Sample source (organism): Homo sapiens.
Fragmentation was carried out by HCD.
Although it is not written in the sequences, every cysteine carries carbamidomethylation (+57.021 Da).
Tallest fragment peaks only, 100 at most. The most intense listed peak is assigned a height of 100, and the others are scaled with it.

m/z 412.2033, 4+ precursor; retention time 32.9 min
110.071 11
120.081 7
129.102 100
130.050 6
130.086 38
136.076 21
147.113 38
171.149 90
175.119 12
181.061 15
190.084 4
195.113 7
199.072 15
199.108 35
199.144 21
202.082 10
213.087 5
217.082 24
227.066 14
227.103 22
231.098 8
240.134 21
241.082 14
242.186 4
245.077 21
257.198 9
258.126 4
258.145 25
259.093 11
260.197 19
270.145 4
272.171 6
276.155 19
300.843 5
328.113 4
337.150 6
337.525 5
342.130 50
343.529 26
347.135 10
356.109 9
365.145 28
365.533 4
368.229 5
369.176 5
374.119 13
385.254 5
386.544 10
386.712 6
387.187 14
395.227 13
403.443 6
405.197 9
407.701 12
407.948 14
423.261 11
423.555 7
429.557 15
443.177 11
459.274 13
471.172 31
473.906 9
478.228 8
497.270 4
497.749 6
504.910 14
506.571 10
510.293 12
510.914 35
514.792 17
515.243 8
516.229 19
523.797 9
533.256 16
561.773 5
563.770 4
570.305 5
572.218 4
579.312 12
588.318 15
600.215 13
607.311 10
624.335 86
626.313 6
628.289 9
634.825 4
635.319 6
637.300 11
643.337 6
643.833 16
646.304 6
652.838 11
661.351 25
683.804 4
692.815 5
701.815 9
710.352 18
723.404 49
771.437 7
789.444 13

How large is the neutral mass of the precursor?
Neutral mass = 4 × (m/z − 1.00728) = 1644.784 Da.

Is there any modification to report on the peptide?
Modifications to report: none.

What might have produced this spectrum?
PEDEEEKKKQEEK (confidence 0.99)

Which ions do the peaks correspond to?
y1-H2O at 129.10, b3 at 342.13, y1 at 147.11, y1-NH3 at 130.09, a2 at 199.11, b4 at 471.17, y2-H2O at 258.15, y5 at 661.35, b2 at 227.10, y4-NH3 at 516.23, y2 at 276.16, y11²⁺ at 710.35, y8-H2O²⁺ at 514.79, y4 at 533.26, y10-H2O²⁺ at 643.83, y9²⁺ at 588.32, y3-H2O at 387.19, prec-NH3⁴⁺ at 407.95, y7²⁺ at 459.27, y6²⁺ at 395.23, y6 at 789.44, int EDE at 374.12, b5 at 600.22, y9-H2O²⁺ at 579.31, prec-H2O⁴⁺ at 407.70, a4 at 443.18, y10²⁺ at 652.84, y3 at 405.20, y8²⁺ at 523.80, int EDE-H2O at 356.11, y11³⁺ at 473.91, y4-H2O at 515.24, y6-H2O at 771.44, y6-NH3²⁺ at 386.71, y5-H2O at 643.34, int KKQ at 385.25, y4-H2O²⁺ at 258.13, a5 at 572.22